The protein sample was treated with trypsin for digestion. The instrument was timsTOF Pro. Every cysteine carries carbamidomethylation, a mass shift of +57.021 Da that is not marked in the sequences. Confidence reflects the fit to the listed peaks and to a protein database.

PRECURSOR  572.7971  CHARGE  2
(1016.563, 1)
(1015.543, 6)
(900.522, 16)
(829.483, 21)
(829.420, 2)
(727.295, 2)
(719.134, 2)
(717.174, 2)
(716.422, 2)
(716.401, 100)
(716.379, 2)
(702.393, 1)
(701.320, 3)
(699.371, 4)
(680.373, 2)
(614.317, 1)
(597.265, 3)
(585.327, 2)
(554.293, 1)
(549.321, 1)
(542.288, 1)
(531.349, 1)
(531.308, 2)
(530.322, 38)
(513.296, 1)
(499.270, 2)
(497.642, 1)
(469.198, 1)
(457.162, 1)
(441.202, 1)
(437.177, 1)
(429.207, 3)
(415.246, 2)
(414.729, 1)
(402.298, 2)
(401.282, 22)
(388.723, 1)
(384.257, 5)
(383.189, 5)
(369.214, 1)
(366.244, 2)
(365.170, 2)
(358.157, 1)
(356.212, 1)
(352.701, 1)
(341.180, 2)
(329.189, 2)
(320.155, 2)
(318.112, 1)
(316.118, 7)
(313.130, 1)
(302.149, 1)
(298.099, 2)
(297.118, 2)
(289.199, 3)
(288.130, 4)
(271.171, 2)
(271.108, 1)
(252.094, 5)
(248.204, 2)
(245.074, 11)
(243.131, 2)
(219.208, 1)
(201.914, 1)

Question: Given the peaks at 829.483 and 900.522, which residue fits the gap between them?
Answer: The step is 71.039; alanine (A) has residue mass 71.037 and matches it.

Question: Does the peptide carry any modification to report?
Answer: Nope.

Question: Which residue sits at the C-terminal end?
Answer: Residue: arginine (R).

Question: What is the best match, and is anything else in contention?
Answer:
1. EDAIWELLR, probability 99%

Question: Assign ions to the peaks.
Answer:
401.282: y3 +LLR
530.322: y4 +E
716.401: y5 +W
829.483: y6 +I
415.246: y6++
900.522: y7 +A
1015.543: y8 +D
245.074: b2 +ED
271.171: y2-NH3
384.257: y3-NH3
513.296: y4-NH3
699.371: y5-NH3
499.270: y8-H2O++
298.099: b3-H2O
597.265: b5-H2O
243.131: internal EL
356.212: internal ELL
429.207: internal IWE
542.288: internal IWEL

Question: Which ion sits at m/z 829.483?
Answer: What appears at m/z 829.483 is y6, namely the last 6 residues (IWELLR), charge 1+.

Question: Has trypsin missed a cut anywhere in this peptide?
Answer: None were missed.

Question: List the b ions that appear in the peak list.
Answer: b2.